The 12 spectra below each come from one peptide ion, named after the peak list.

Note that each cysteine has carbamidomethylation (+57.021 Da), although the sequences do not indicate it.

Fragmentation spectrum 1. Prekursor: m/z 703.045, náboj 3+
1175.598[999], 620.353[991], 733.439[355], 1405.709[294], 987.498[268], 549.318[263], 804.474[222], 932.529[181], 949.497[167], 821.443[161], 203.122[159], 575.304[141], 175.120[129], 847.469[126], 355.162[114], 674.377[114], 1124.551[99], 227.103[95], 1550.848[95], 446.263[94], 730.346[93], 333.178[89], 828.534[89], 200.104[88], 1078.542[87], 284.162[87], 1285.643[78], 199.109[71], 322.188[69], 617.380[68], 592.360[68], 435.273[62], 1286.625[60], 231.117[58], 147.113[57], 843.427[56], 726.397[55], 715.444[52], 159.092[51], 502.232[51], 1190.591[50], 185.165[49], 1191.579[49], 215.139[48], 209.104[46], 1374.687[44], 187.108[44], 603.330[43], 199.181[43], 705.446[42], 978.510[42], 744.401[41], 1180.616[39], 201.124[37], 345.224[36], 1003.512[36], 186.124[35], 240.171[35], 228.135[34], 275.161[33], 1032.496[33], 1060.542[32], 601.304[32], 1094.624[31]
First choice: HALLNAIAQPEQFVEIGEK, probability 99%
Ions assigned:
1175.598[999] y10, 620.353[991] b6, 733.439[355] b7, 1405.709[294] ?, 987.498[268] ?, 549.318[263] b5, 804.474[222] b8, 932.529[181] b9, 949.497[167] y8, 821.443[161] y7, 203.122[159] ?, 575.304[141] y5, 175.120[129] ?, 847.469[126] ?, 355.162[114] int(QPE), 674.377[114] y6, 1124.551[99] ?, 227.103[95] int(PE), 1550.848[95] ?, 446.263[94] y4, 730.346[93] int(PEQFVE), 333.178[89] y3, 828.534[89] ?, 200.104[88] int(AQ), 1078.542[87] y9, 284.162[87] ?, 1285.643[78] y11-H2O, 199.109[71] int(PE-CO), 322.188[69] b3, 617.380[68] ?, 592.360[68] a6, 435.273[62] b4, 1286.625[60] y11-NH3, 231.117[58] ?, 147.113[57] y1, 843.427[56] ?, 726.397[55] ?, 715.444[52] ?, 159.092[51] ?, 502.232[51] int(PEQF), 1190.591[50] ?, 185.165[49] ?, 1191.579[49] ?, 215.139[48] ?, 209.104[46] b2, 1374.687[44] y12, 187.108[44] ?, 603.330[43] b6-NH3, 199.181[43] ?, 705.446[42] a7, 978.510[42] ?, 744.401[41] ?, 1180.616[39] ?, 201.124[37] ?, 345.224[36] ?, 1003.512[36] ?, 186.124[35] ?, 240.171[35] ?, 228.135[34] int(LN), 275.161[33] b5++, 1032.496[33] ?, 1060.542[32] y9-H2O, 601.304[32] ?, 1094.624[31] ?

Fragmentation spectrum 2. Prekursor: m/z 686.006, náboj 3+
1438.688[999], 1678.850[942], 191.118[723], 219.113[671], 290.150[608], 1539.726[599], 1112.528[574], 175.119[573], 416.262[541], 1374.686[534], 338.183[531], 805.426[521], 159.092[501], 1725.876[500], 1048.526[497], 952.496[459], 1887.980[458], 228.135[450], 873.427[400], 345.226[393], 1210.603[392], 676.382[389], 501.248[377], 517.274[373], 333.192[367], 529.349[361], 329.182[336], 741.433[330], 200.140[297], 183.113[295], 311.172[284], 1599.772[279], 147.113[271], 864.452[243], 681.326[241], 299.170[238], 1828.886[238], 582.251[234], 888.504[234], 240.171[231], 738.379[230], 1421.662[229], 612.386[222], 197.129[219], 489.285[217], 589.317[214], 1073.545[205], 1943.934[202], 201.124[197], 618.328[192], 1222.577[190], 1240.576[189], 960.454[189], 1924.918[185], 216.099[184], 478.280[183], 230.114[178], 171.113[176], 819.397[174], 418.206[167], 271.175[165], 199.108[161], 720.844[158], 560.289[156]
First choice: AFAAGVTPTQCFEM[Oxidation]LAAVR, probability 99%
Ions assigned:
1438.688[999] y12, 1678.850[942] ?, 191.118[723] a2, 219.113[671] b2, 290.150[608] b3, 1539.726[599] y13, 1112.528[574] y9, 175.119[573] y1, 416.262[541] y4, 1374.686[534] y12-CH4SO, 338.183[531] ?, 805.426[521] y7, 159.092[501] ?, 1725.876[500] ?, 1048.526[497] y9-CH4SO, 952.496[459] y8, 1887.980[458] ?, 228.135[450] int(AGV), 873.427[400] ?, 345.226[393] y3, 1210.603[392] ?, 676.382[389] y6, 501.248[377] ?, 517.274[373] b6, 333.192[367] ?, 529.349[361] y5, 329.182[336] int(AGVT), 741.433[330] ?, 200.140[297] ?, 183.113[295] ?, 311.172[284] ?, 1599.772[279] ?, 147.113[271] ?, 864.452[243] ?, 681.326[241] ?, 299.170[238] int(AAGV), 1828.886[238] ?, 582.251[234] ?, 888.504[234] ?, 240.171[231] ?, 738.379[230] ?, 1421.662[229] y12-NH3, 612.386[222] y6-CH4SO, 197.129[219] ?, 489.285[217] a6, 589.317[214] ?, 1073.545[205] ?, 1943.934[202] ?, 201.124[197] ?, 618.328[192] b7, 1222.577[190] y10-H2O, 1240.576[189] y10, 960.454[189] ?, 1924.918[185] ?, 216.099[184] ?, 478.280[183] ?, 230.114[178] ?, 171.113[176] ?, 819.397[174] ?, 418.206[167] b5, 271.175[165] ?, 199.108[161] ?, 720.844[158] ?, 560.289[156] ?

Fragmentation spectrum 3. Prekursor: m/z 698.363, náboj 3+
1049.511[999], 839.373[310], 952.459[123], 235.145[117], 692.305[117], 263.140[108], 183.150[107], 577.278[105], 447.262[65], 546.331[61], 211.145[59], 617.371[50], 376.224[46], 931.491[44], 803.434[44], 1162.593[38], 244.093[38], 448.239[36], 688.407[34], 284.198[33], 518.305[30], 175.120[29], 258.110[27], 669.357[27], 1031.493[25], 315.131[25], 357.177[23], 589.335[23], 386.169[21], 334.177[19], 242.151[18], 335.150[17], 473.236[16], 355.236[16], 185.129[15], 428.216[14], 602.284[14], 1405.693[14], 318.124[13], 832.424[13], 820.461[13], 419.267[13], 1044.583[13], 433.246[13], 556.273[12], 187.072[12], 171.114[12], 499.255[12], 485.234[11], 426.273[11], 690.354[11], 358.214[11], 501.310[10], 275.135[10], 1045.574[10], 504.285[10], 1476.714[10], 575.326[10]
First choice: YVLAVAADQLPLFDELCR, probability 99%
Ions assigned:
1049.511[999] y8, 839.373[310] y6, 952.459[123] y7, 235.145[117] a2, 692.305[117] y5, 263.140[108] b2, 183.150[107] int(LP-CO), 577.278[105] y4, 447.262[65] b4, 546.331[61] b5, 211.145[59] int(LP), 617.371[50] b6, 376.224[46] b3, 931.491[44] b9, 803.434[44] b8, 1162.593[38] y9, 244.093[38] int(DQ), 448.239[36] y3, 688.407[34] b7, 284.198[33] int(VLA), 518.305[30] ?, 175.120[29] y1, 258.110[27] int(AAD), 669.357[27] ?, 1031.493[25] y8-H2O, 315.131[25] int(ADQ), 357.177[23] int(DQL), 589.335[23] ?, 386.169[21] int(AADQ), 334.177[19] ?, 242.151[18] int(QL), 335.150[17] y2, 473.236[16] ?, 355.236[16] int(LAVA), 185.129[15] int(LA), 428.216[14] int(ADQL), 602.284[14] int(PLFDE), 1405.693[14] y11, 318.124[13] y2-NH3, 832.424[13] ?, 820.461[13] ?, 419.267[13] a4, 1044.583[13] b10, 433.246[13] ?, 556.273[12] ?, 187.072[12] int(AD), 171.114[12] int(AV), 499.255[12] ?, 485.234[11] ?, 426.273[11] ?, 690.354[11] ?, 358.214[11] b3-H2O, 501.310[10] ?, 275.135[10] ?, 1045.574[10] ?, 504.285[10] ?, 1476.714[10] y12, 575.326[10] ?

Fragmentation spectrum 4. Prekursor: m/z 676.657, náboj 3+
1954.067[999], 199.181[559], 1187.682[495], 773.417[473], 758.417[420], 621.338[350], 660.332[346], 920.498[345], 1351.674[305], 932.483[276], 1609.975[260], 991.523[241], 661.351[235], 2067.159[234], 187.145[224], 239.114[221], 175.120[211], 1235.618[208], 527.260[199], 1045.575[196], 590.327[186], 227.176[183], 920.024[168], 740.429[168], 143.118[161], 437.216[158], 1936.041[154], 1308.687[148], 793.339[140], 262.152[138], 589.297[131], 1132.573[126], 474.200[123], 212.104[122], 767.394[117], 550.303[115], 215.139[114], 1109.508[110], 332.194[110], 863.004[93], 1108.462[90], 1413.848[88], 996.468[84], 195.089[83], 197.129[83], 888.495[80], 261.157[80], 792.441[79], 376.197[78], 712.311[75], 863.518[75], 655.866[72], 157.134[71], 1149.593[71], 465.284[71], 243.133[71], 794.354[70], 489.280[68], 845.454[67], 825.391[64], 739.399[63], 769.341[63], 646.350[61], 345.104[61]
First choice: LLYECNPM[Oxidation]AFLAEQAGGK, probability 99%
Ions assigned:
1954.067[999] ?, 199.181[559] a2, 1187.682[495] ?, 773.417[473] y8, 758.417[420] ?, 621.338[350] ?, 660.332[346] y7, 920.498[345] y9, 1351.674[305] ?, 932.483[276] ?, 1609.975[260] ?, 991.523[241] y10, 661.351[235] ?, 2067.159[234] ?, 187.145[224] ?, 239.114[221] ?, 175.120[211] ?, 1235.618[208] y12, 527.260[199] ?, 1045.575[196] ?, 590.327[186] ?, 227.176[183] b2, 920.024[168] ?, 740.429[168] ?, 143.118[161] ?, 437.216[158] ?, 1936.041[154] ?, 1308.687[148] ?, 793.339[140] ?, 262.152[138] ?, 589.297[131] y6, 1132.573[126] ?, 474.200[123] ?, 212.104[122] ?, 767.394[117] ?, 550.303[115] ?, 215.139[114] ?, 1109.508[110] ?, 332.194[110] y4, 863.004[93] ?, 1108.462[90] ?, 1413.848[88] ?, 996.468[84] ?, 195.089[83] ?, 197.129[83] ?, 888.495[80] ?, 261.157[80] y3, 792.441[79] ?, 376.197[78] ?, 712.311[75] ?, 863.518[75] ?, 655.866[72] ?, 157.134[71] ?, 1149.593[71] ?, 465.284[71] ?, 243.133[71] ?, 794.354[70] ?, 489.280[68] ?, 845.454[67] ?, 825.391[64] ?, 739.399[63] ?, 769.341[63] ?, 646.350[61] ?, 345.104[61] ?

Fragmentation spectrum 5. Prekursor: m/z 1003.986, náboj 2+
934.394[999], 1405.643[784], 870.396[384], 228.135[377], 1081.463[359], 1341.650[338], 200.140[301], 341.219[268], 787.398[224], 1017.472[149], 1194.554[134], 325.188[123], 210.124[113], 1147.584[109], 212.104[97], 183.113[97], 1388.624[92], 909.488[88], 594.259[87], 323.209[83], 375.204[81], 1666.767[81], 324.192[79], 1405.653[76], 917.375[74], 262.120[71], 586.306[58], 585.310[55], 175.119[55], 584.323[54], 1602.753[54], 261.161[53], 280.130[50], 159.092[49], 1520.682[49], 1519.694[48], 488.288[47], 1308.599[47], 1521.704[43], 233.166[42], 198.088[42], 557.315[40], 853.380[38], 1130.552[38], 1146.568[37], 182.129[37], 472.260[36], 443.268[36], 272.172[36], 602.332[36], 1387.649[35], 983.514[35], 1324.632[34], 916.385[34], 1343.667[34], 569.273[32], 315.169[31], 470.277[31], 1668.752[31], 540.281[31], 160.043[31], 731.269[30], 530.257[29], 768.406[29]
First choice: QVIFNPNLFPNENM[Oxidation]EGK, probability 99%
Ions assigned:
934.394[999] y8, 1405.643[784] y12, 870.396[384] y8-CH4SO, 228.135[377] b2, 1081.463[359] y9, 1341.650[338] y12-CH4SO, 200.140[301] a2, 341.219[268] b3, 787.398[224] ?, 1017.472[149] y9-CH4SO, 1194.554[134] y10, 325.188[123] int(PNL), 210.124[113] b2-H2O, 1147.584[109] ?, 212.104[97] int(NP), 183.113[97] ?, 1388.624[92] y12-NH3, 909.488[88] b8-NH3, 594.259[87] y5, 323.209[83] b3-H2O, 375.204[81] int(IFN), 1666.767[81] y14, 324.192[79] b3-NH3, 1405.653[76] ?, 917.375[74] y8-NH3, 262.120[71] int(FN), 586.306[58] ?, 585.310[55] b5-NH3, 175.119[55] ?, 584.323[54] b5-H2O, 1602.753[54] y14-CH4SO, 261.161[53] int(IF), 280.130[50] ?, 159.092[49] ?, 1520.682[49] ?, 1519.694[48] y13, 488.288[47] b4, 1308.599[47] y11, 1521.704[43] ?, 233.166[42] int(IF-CO), 198.088[42] ?, 557.315[40] ?, 853.380[38] ?, 1130.552[38] y10-CH4SO, 1146.568[37] ?, 182.129[37] ?, 472.260[36] int(IFNP), 443.268[36] ?, 272.172[36] ?, 602.332[36] b5, 1387.649[35] y12-H2O, 983.514[35] ?, 1324.632[34] ?, 916.385[34] y8-H2O, 1343.667[34] ?, 569.273[32] ?, 315.169[31] y3-H2O, 470.277[31] b4-H2O, 1668.752[31] ?, 540.281[31] ?, 160.043[31] ?, 731.269[30] int(PNENM[Oxidation]E), 530.257[29] y5-CH4SO, 768.406[29] ?

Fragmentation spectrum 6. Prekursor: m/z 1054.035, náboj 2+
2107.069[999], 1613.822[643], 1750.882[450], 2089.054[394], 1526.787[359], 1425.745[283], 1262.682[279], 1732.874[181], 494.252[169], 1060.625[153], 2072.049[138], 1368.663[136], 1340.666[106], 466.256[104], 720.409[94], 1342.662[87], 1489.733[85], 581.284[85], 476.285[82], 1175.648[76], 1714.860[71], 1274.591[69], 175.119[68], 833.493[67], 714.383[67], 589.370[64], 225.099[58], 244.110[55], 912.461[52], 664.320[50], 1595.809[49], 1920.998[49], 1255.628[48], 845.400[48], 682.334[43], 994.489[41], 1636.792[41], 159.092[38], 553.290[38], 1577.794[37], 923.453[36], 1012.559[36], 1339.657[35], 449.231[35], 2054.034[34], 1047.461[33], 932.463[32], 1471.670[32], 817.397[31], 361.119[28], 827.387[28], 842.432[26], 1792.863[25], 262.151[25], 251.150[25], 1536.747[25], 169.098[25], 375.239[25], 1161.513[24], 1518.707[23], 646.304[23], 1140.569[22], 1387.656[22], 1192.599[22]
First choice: WGIHSTYSDNLLMLTLSR, probability 99%
Ions assigned:
2107.069[999] prec, 1613.822[643] y14, 1750.882[450] y15, 2089.054[394] ?, 1526.787[359] y13, 1425.745[283] y12, 1262.682[279] y11, 1732.874[181] y15-H2O, 494.252[169] b4, 1060.625[153] y9, 2072.049[138] ?, 1368.663[136] ?, 1340.666[106] ?, 466.256[104] a4, 720.409[94] y6, 1342.662[87] ?, 1489.733[85] ?, 581.284[85] b5, 476.285[82] y4, 1175.648[76] y10, 1714.860[71] ?, 1274.591[69] b11, 175.119[68] y1, 833.493[67] y7, 714.383[67] ?, 589.370[64] y5, 225.099[58] int(HS), 244.110[55] b2, 912.461[52] ?, 664.320[50] b6-H2O, 1595.809[49] y14-H2O, 1920.998[49] y17, 1255.628[48] ?, 845.400[48] b7, 682.334[43] b6, 994.489[41] ?, 1636.792[41] ?, 159.092[38] imm W, 553.290[38] a5, 1577.794[37] ?, 923.453[36] b16++, 1012.559[36] ?, 1339.657[35] ?, 449.231[35] ?, 2054.034[34] ?, 1047.461[33] b9, 932.463[32] ?, 1471.670[32] ?, 817.397[31] a7, 361.119[28] ?, 827.387[28] b7-H2O, 842.432[26] ?, 1792.863[25] ?, 262.151[25] y2, 251.150[25] int(IH), 1536.747[25] ?, 169.098[25] ?, 375.239[25] y3, 1161.513[24] b10, 1518.707[23] b13, 646.304[23] ?, 1140.569[22] ?, 1387.656[22] b12, 1192.599[22] ?

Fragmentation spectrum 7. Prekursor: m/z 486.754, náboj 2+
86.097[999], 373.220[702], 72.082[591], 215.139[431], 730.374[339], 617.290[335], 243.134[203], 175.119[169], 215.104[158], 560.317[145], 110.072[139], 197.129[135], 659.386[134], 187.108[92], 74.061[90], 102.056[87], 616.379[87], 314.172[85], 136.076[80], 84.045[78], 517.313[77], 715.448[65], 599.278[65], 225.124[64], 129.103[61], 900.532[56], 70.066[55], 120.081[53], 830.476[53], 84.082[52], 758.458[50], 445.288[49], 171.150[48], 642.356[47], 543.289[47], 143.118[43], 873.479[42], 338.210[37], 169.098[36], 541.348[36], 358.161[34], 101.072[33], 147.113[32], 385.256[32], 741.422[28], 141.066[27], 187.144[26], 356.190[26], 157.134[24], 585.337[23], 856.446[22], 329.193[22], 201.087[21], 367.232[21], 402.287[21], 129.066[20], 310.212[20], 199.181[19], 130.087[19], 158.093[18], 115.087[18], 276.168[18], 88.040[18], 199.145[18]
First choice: ELLEDPTR, probability 99%
Ions assigned:
86.097[999] imm L/I, 373.220[702] y3, 72.082[591] ?, 215.139[431] a2, 730.374[339] y6, 617.290[335] y5, 243.134[203] b2, 175.119[169] y1, 215.104[158] ?, 560.317[145] ?, 110.072[139] ?, 197.129[135] ?, 659.386[134] ?, 187.108[92] ?, 74.061[90] imm T, 102.056[87] a1, 616.379[87] ?, 314.172[85] ?, 136.076[80] ?, 84.045[78] imm E-H2O, 517.313[77] ?, 715.448[65] ?, 599.278[65] y5-H2O, 225.124[64] b2-H2O, 129.103[61] ?, 900.532[56] ?, 70.066[55] imm P, 120.081[53] ?, 830.476[53] ?, 84.082[52] ?, 758.458[50] ?, 445.288[49] ?, 171.150[48] ?, 642.356[47] ?, 543.289[47] ?, 143.118[43] ?, 873.479[42] ?, 338.210[37] b3-H2O, 169.098[36] ?, 541.348[36] ?, 358.161[34] int(LED), 101.072[33] ?, 147.113[32] ?, 385.256[32] ?, 741.422[28] ?, 141.066[27] ?, 187.144[26] ?, 356.190[26] y3-NH3, 157.134[24] ?, 585.337[23] ?, 856.446[22] ?, 329.193[22] ?, 201.087[21] ?, 367.232[21] ?, 402.287[21] ?, 129.066[20] ?, 310.212[20] ?, 199.181[19] ?, 130.087[19] ?, 158.093[18] y1-NH3, 115.087[18] ?, 276.168[18] y2, 88.040[18] imm D, 199.145[18] ?

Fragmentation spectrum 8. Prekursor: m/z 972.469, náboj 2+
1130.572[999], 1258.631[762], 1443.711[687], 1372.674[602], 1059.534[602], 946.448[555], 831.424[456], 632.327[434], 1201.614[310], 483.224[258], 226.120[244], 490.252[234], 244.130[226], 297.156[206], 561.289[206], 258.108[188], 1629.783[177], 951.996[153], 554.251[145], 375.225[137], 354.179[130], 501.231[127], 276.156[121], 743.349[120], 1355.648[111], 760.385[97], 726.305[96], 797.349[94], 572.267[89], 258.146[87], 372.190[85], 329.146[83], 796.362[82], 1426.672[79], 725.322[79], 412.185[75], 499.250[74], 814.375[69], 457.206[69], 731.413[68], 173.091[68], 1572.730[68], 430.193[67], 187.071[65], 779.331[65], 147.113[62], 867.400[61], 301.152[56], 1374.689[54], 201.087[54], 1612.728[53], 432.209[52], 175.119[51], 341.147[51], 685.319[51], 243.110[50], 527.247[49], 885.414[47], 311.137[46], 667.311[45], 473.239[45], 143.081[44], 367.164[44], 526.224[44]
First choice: AATAGEANGAALDAQAADVEK, probability 99%
Ions assigned:
1130.572[999] y11, 1258.631[762] y13, 1443.711[687] y15, 1372.674[602] y14, 1059.534[602] y10, 946.448[555] y9, 831.424[456] y8, 632.327[434] y6, 1201.614[310] y12, 483.224[258] b6-H2O, 226.120[244] b3-H2O, 490.252[234] y4, 244.130[226] b3, 297.156[206] b4-H2O, 561.289[206] y5, 258.108[188] int(AGE), 1629.783[177] y17, 951.996[153] ?, 554.251[145] ?, 375.225[137] y3, 354.179[130] b5-H2O, 501.231[127] b6, 276.156[121] y2, 743.349[120] ?, 1355.648[111] y14-NH3, 760.385[97] y7, 726.305[96] b9-NH3, 797.349[94] b10-NH3, 572.267[89] b7, 258.146[87] y2-H2O, 372.190[85] b5, 329.146[83] int(AGEA), 796.362[82] b10-H2O, 1426.672[79] y15-NH3, 725.322[79] b9-H2O, 412.185[75] ?, 499.250[74] ?, 814.375[69] b10, 457.206[69] ?, 731.413[68] ?, 173.091[68] int(AT), 1572.730[68] ?, 430.193[67] ?, 187.071[65] int(GE), 779.331[65] ?, 147.113[62] y1, 867.400[61] b11-H2O, 301.152[56] int(ATAG), 1374.689[54] ?, 201.087[54] int(EA), 1612.728[53] ?, 432.209[52] ?, 175.119[51] ?, 341.147[51] ?, 685.319[51] ?, 243.110[50] int(ANG), 527.247[49] ?, 885.414[47] b11, 311.137[46] ?, 667.311[45] ?, 473.239[45] a6, 143.081[44] b2, 367.164[44] ?, 526.224[44] ?

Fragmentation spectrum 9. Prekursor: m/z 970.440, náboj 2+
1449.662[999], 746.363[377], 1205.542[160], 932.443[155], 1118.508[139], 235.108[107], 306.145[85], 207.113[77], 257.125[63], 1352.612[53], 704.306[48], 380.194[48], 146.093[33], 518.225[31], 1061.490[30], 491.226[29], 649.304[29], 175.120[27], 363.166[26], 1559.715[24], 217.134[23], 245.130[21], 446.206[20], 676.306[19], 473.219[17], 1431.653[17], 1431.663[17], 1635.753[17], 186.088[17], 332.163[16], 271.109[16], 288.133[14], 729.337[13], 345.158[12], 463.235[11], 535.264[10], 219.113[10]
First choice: SFAGQPFSGEWPGGTCVR, probability 99%
Ions assigned:
1449.662[999] y13, 746.363[377] y7, 1205.542[160] y11, 932.443[155] y8, 1118.508[139] y10, 235.108[107] b2, 306.145[85] b3, 207.113[77] a2, 257.125[63] int(AGQ), 1352.612[53] y12, 704.306[48] int(PFSGEW), 380.194[48] ?, 146.093[33] ?, 518.225[31] int(PFSGE), 1061.490[30] y9, 491.226[29] b5, 649.304[29] y6, 175.120[27] y1, 363.166[26] b4, 1559.715[24] y14-H2O, 217.134[23] int(PF-CO), 245.130[21] int(PF), 446.206[20] ?, 676.306[19] ?, 473.219[17] b5-H2O, 1431.653[17] y13-H2O, 1431.663[17] ?, 1635.753[17] ?, 186.088[17] int(GQ), 332.163[16] int(PFS), 271.109[16] ?, 288.133[14] b3-H2O, 729.337[13] y7-NH3, 345.158[12] b4-H2O, 463.235[11] a5, 535.264[10] y4, 219.113[10] int(FA)

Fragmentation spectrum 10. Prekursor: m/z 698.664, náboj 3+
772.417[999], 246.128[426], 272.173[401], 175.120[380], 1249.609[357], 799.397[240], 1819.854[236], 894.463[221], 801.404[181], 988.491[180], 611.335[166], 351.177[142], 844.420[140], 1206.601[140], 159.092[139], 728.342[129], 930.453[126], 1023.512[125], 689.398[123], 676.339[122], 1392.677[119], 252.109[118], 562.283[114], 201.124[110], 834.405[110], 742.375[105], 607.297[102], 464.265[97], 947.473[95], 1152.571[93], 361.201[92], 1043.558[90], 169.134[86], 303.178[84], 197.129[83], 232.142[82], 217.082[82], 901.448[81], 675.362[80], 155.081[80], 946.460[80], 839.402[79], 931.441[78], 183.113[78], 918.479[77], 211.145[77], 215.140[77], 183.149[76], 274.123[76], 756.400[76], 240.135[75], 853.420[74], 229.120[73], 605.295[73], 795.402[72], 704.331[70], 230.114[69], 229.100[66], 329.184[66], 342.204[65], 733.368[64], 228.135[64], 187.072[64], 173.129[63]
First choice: NHVIFMGFCSEPLQQMR, probability 99%
Ions assigned:
772.417[999] y6, 246.128[426] ?, 272.173[401] ?, 175.120[380] y1, 1249.609[357] ?, 799.397[240] b7, 1819.854[236] ?, 894.463[221] ?, 801.404[181] ?, 988.491[180] y8, 611.335[166] b5, 351.177[142] b3, 844.420[140] ?, 1206.601[140] ?, 159.092[139] ?, 728.342[129] ?, 930.453[126] ?, 1023.512[125] ?, 689.398[123] ?, 676.339[122] ?, 1392.677[119] ?, 252.109[118] b2, 562.283[114] y4, 201.124[110] ?, 834.405[110] ?, 742.375[105] b6, 607.297[102] ?, 464.265[97] b4, 947.473[95] ?, 1152.571[93] ?, 361.201[92] ?, 1043.558[90] ?, 169.134[86] ?, 303.178[84] ?, 197.129[83] ?, 232.142[82] ?, 217.082[82] ?, 901.448[81] y7, 675.362[80] y5, 155.081[80] ?, 946.460[80] b8, 839.402[79] ?, 931.441[78] ?, 183.113[78] ?, 918.479[77] ?, 211.145[77] ?, 215.140[77] ?, 183.149[76] ?, 274.123[76] ?, 756.400[76] ?, 240.135[75] ?, 853.420[74] ?, 229.120[73] ?, 605.295[73] ?, 795.402[72] ?, 704.331[70] ?, 230.114[69] ?, 229.100[66] ?, 329.184[66] ?, 342.204[65] ?, 733.368[64] ?, 228.135[64] ?, 187.072[64] ?, 173.129[63] ?

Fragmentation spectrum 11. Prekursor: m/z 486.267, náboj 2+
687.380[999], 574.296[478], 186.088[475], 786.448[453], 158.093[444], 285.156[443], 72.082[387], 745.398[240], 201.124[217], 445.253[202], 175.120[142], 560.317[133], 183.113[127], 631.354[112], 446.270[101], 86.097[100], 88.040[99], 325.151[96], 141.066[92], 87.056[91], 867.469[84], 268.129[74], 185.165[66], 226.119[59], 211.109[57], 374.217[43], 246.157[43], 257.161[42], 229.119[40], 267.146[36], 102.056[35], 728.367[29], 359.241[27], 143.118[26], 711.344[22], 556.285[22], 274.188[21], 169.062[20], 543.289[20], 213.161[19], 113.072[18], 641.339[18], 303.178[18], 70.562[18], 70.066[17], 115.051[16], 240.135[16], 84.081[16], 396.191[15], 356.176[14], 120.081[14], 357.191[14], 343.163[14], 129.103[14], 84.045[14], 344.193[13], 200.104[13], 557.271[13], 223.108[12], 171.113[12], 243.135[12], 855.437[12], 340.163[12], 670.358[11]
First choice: NAVIEAAQR, probability 99%
Ions assigned:
687.380[999] y6, 574.296[478] y5, 186.088[475] b2, 786.448[453] y7, 158.093[444] a2, 285.156[443] b3, 72.082[387] imm V, 745.398[240] ?, 201.124[217] ?, 445.253[202] y4, 175.120[142] y1, 560.317[133] ?, 183.113[127] ?, 631.354[112] ?, 446.270[101] ?, 86.097[100] imm L/I, 88.040[99] ?, 325.151[96] ?, 141.066[92] ?, 87.056[91] a1, 867.469[84] ?, 268.129[74] b3-NH3, 185.165[66] int(VI-CO), 226.119[59] ?, 211.109[57] ?, 374.217[43] y3, 246.157[43] ?, 257.161[42] a3, 229.119[40] ?, 267.146[36] b3-H2O, 102.056[35] imm E, 728.367[29] ?, 359.241[27] ?, 143.118[26] int(AV-CO), 711.344[22] ?, 556.285[22] y5-H2O, 274.188[21] ?, 169.062[20] b2-NH3, 543.289[20] ?, 213.161[19] int(VI), 113.072[18] ?, 641.339[18] ?, 303.178[18] y2, 70.562[18] ?, 70.066[17] ?, 115.051[16] ?, 240.135[16] ?, 84.081[16] ?, 396.191[15] ?, 356.176[14] ?, 120.081[14] ?, 357.191[14] y3-NH3, 343.163[14] ?, 129.103[14] ?, 84.045[14] imm E-H2O, 344.193[13] y6++, 200.104[13] int(AQ), 557.271[13] y5-NH3, 223.108[12] ?, 171.113[12] int(AV), 243.135[12] int(IE), 855.437[12] ?, 340.163[12] ?, 670.358[11] y6-NH3

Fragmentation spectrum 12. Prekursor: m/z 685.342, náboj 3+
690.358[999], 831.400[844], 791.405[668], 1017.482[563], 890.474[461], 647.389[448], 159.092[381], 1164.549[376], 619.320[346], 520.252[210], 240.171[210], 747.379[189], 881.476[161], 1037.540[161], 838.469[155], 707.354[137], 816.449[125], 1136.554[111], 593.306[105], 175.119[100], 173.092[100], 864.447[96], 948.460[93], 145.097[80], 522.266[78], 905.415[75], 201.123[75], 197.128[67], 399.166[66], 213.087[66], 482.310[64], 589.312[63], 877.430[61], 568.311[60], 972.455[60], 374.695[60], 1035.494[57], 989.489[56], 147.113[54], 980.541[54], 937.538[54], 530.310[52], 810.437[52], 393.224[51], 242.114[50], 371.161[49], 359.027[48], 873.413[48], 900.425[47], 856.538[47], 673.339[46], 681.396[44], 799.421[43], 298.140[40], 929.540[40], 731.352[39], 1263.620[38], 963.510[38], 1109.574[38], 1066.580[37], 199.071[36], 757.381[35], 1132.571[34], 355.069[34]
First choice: RFTDVPDWFVTPAEFAR, probability 99%
Ions assigned:
690.358[999] y6, 831.400[844] b7, 791.405[668] y7, 1017.482[563] b8, 890.474[461] y8, 647.389[448] ?, 159.092[381] imm W, 1164.549[376] b9, 619.320[346] b5, 520.252[210] b4, 240.171[210] ?, 747.379[189] ?, 881.476[161] ?, 1037.540[161] y9, 838.469[155] ?, 707.354[137] ?, 816.449[125] ?, 1136.554[111] a9, 593.306[105] y5, 175.119[100] y1, 173.092[100] ?, 864.447[96] ?, 948.460[93] ?, 145.097[80] ?, 522.266[78] y4, 905.415[75] ?, 201.123[75] int(VT), 197.128[67] int(VP), 399.166[66] int(PDW), 213.087[66] int(PD), 482.310[64] ?, 589.312[63] ?, 877.430[61] ?, 568.311[60] ?, 972.455[60] ?, 374.695[60] ?, 1035.494[57] ?, 989.489[56] a8, 147.113[54] ?, 980.541[54] ?, 937.538[54] ?, 530.310[52] ?, 810.437[52] ?, 393.224[51] y3, 242.114[50] ?, 371.161[49] ?, 359.027[48] ?, 873.413[48] ?, 900.425[47] ?, 856.538[47] ?, 673.339[46] ?, 681.396[44] ?, 799.421[43] ?, 298.140[40] int(PAE), 929.540[40] ?, 731.352[39] ?, 1263.620[38] b10, 963.510[38] ?, 1109.574[38] ?, 1066.580[37] ?, 199.071[36] ?, 757.381[35] ?, 1132.571[34] ?, 355.069[34] ?

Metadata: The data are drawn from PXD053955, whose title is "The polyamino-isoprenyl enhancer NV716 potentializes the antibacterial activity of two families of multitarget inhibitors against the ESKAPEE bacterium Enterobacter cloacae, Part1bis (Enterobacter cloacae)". Species: Enterobacter cloacae. Enzyme: trypsin. Instrument for these spectra: Q Exactive Plus. Fragments with a clear isotope pattern were recalculated as singly charged ions.